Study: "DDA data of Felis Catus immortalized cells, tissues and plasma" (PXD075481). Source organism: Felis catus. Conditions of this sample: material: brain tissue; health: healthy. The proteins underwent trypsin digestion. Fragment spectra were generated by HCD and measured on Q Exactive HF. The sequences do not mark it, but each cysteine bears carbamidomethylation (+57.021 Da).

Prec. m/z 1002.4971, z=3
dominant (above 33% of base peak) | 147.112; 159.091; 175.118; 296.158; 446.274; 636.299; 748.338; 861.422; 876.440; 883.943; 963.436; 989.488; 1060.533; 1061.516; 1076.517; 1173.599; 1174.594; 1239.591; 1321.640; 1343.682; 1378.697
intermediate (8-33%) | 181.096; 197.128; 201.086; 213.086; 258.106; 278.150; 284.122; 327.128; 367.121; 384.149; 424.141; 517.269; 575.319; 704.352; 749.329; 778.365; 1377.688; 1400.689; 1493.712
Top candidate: KSDLFQEDLYPPTAGPDAALTAEEWLK - highly likely
Mods: none
Mass error: -0.4 ppm
Matched intensity: 38%
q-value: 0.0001
Neutral mass: 3004.469 Da
Ions assigned:
| m/z | ion |
|---|---|
| 1239.591 | b10 |
| 159.091 | imm(W) |
| 1076.517 | b9 |
| 876.440 | y7 |
| 963.436 | b8 |
| 147.112 | y1 |
| 446.274 | y3 |
| 883.943 | y17^2 |
| 296.158 | b5^2 |
| 1343.682 | y12 |
| 575.319 | y4 |
| 1400.689 | y13 |
| 704.352 | y5 |
| 284.122 | PDA internal |
| 258.106 | DAA internal |